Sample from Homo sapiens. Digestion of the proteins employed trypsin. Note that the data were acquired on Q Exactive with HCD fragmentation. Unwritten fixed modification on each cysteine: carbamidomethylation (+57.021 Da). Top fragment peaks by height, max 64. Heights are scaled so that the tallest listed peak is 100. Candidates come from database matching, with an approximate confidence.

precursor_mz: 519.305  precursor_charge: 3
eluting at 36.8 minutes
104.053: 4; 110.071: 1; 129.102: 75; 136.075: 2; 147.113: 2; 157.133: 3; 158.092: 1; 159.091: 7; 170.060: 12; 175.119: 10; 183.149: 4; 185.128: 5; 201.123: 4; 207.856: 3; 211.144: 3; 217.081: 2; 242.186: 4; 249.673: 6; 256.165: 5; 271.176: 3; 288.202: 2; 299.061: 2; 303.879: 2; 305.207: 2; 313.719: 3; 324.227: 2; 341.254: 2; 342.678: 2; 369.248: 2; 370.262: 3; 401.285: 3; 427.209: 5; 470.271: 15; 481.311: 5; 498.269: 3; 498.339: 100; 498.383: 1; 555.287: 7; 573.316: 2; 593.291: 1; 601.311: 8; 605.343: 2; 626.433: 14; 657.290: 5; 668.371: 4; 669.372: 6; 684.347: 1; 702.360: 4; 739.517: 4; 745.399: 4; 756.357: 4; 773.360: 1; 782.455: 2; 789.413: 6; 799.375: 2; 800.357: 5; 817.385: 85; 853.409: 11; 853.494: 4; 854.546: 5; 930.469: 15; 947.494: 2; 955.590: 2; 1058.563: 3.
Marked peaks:
y1	175.119
y2	288.202
y3	401.285
y4	498.339
y4++	249.673
y5	626.433
y5++	313.719
y6	739.517
y6++	370.262
y7	854.546
y8	955.590
b4	470.271
b5	601.311
b6	702.360
b7	817.385
b8	930.469
b9	1058.563
y1-NH3	158.092
y2-NH3	271.176
y4-NH3	481.311
y5-NH3++	305.207
b6-H2O	684.347
b6-H2O++	342.678
b7-H2O	799.375
b7-NH3	800.357
a5	573.316
int IA-CO	157.133
int PI-CO	183.149
int IA	185.128
int PI	211.144
int TD	217.081
int IK	242.186
int PIL	324.227
imm M	104.053
Peptide matches:
  RIAEMTDIKPILR 99%
Theoretical neutral mass: 1554.8916 Da
Explained intensity: 64%
Bonds covered: 9 of 12
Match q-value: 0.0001
Source protein: Presequence protease, mitochondrial (PITRM1, Q5JRX3)
Taxon: Homo sapiens